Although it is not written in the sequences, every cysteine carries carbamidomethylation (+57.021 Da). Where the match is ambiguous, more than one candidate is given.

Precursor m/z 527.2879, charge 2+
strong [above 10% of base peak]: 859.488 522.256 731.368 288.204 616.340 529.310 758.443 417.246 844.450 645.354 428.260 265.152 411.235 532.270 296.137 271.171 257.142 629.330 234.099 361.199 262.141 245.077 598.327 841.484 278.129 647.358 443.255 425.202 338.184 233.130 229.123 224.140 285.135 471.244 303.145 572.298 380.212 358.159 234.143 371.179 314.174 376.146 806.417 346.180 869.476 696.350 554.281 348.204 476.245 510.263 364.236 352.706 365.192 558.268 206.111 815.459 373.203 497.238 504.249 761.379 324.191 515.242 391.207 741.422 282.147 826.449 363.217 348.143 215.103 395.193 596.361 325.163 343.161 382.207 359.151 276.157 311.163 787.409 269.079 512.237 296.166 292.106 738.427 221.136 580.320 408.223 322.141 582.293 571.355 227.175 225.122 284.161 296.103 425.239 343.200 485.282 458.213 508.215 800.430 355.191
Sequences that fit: {"GHTLLDEIR": "firm"}
Chemical formula: C45H76N14O15
Precursor mass error: -0.2 ppm
Bond coverage: 6 of 8
Precursor neutral mass: 1052.561 Da
Residues whose order the peaks leave open: G1-H2, I8-R9
What each peak is: 278.129 (b3-H2O) | 288.204 (y2) | 296.137 (b3) | 314.174 (y5-H2O^2+) | 358.159 (int. LDE) | 391.207 (b4-H2O) | 417.246 (y3) | 471.244 (int. LLDE) | 515.242 (y4-NH3) | 532.270 (y4) | 645.354 (y5) | 741.422 (y6-NH3) | 758.443 (y6) | 841.484 (y7-H2O) | 859.488 (y7)

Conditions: Species: Arabidopsis thaliana. GS-tagged KNL2 was affinity-purified on IgG magnetic beads from PSB-D cell extracts, separated by SDS-PAGE, and the gel lanes were sliced and digested in-gel with trypsin. Peptides were run on a C18 nanoLC coupled to a maXis plus UHR-QTOF with DDA and CID. Recorded for this sample: extract: IgG bead affinity purification, in-gel tryptic digest. The proteins underwent trypsin digestion. Data acquired on maXis.